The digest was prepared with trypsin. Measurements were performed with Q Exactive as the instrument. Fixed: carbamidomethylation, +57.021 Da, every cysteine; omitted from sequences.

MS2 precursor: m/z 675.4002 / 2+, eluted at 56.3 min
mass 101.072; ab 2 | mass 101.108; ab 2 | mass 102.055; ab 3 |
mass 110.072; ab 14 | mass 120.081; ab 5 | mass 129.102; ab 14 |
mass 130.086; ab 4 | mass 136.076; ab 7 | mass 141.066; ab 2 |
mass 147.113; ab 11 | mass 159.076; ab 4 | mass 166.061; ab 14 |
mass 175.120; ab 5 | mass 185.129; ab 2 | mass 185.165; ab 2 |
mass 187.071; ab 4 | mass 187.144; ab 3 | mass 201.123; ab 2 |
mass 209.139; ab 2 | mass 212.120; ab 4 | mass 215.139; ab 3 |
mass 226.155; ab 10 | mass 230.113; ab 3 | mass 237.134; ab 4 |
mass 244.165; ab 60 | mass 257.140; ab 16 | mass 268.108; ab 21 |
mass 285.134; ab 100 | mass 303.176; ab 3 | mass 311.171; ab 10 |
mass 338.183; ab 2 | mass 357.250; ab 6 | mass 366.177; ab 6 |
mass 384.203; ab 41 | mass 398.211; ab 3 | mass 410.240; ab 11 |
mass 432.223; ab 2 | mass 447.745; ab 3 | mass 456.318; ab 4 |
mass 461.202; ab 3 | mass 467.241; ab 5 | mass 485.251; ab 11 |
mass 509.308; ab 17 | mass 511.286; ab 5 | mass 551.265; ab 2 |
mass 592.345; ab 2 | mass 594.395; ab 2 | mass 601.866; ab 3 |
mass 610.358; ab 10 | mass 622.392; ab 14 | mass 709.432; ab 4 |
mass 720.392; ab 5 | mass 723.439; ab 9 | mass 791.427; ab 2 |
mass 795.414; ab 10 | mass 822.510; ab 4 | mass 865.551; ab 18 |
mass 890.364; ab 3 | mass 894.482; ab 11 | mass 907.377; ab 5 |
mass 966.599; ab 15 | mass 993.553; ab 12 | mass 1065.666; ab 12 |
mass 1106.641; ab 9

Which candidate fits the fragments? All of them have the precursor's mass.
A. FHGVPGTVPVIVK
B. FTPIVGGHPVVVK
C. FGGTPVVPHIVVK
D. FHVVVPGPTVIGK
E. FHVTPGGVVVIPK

Option E.

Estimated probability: 99%
Fragment assignments: 101.108 (imm. K); 110.072 (imm. H); 120.081 (imm. F); 129.102 (y1-H2O+); 130.086 (y1-NH3+); 147.113 (y1+); 201.123 (internal-VT); 209.139 (internal-HV-CO); 226.155 (y2-H2O+); 237.134 (internal-HV); 244.165 (y2+); 257.140 (a2+); 285.134 (b2+); 311.171 (internal-PGGV); 338.183 (internal-HVT); 357.250 (y3+); 384.203 (b3+); 398.211 (b8++); 410.240 (internal-PGGVV); 447.745 (b9++); 456.318 (y4+); 467.241 (b4-H2O+); 485.251 (b4+); 509.308 (internal-PGGVVV); 601.866 (y12++); 795.414 (b8+); 865.551 (y9+); 894.482 (b9+); 966.599 (y10+); 993.553 (b10+); 1065.666 (y11+); 1106.641 (b11+)